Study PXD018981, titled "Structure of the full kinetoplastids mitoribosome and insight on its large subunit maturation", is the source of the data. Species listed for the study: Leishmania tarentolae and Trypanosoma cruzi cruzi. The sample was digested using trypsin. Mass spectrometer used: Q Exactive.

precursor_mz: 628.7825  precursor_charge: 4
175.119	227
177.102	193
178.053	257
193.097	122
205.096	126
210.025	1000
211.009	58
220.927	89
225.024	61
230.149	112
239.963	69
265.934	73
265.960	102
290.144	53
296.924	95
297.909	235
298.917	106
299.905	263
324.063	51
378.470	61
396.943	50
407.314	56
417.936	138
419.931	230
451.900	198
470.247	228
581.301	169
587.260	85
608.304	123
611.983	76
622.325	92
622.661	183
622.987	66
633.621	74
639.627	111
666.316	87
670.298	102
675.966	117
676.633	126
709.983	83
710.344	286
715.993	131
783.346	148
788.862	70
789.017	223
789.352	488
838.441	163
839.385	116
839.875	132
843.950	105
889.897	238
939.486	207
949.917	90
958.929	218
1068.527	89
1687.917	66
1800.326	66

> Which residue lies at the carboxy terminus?
Arginine (R)

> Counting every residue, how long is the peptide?
20 residues in total.

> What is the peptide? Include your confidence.
FGYTQHTTMDDFETKEYKDR
Confidence: almost certain

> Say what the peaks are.
175.119 is y1, 177.102 is a2, 205.096 is b2, 290.144 is y2, 470.247 is y7^2, 581.301 is y4, 608.304 is y9^2, 710.344 is y5, 789.017 is y19^3, 789.352 is y19^3 iso1, 838.441 is y6, 889.897 is y14^2, 939.486 is y7, 949.917 is y15-NH3^2, 1068.527 is y8